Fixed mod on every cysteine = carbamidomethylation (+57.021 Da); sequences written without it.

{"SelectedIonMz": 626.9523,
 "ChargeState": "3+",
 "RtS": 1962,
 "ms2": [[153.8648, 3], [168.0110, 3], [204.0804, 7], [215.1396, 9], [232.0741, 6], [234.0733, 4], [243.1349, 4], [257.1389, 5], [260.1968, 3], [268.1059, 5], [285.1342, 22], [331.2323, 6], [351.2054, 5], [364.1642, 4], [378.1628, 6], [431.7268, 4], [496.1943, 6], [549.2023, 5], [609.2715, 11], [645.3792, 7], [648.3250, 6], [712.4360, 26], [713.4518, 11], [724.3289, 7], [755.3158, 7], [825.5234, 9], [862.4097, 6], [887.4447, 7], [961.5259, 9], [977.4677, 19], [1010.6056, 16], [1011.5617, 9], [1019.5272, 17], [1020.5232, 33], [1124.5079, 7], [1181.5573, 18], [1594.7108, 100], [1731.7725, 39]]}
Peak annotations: 648.3250 = y5, 862.4097 = y7 +DV, 977.4677 = y8 +D, 1124.5079 = y9 +F, 724.3289 = y12²⁺ +ADH, 1594.7108 = y13 +F, 1731.7725 = y14 +H, 285.1342 = b2 +FH, 755.3158 = b6, 378.1628 = b6²⁺, 257.1389 = a2
Candidates, best first:
1) FHFADHFDDVEESRK, very high
Modifications: none | Molecular formula: C84H115N23O27 | Share of listed intensity explained: 48% | Bond coverage: 7 of 14 | Protein: SD17909p (Cnx99A, Q86P47) | Species: Drosophila melanogaster | Stretches of unproven order: A4-H6, D9-V10, E11-K15

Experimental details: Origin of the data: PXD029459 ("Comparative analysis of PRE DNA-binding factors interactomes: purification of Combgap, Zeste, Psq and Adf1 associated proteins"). Sample source (organism): Drosophila melanogaster. Recorded for this sample: strain: S2 cells; material: nuclear extract; extract: immunoprecipitation eluate. Digestion was done with trypsin. Note that the instrument was Orbitrap Fusion Lumos.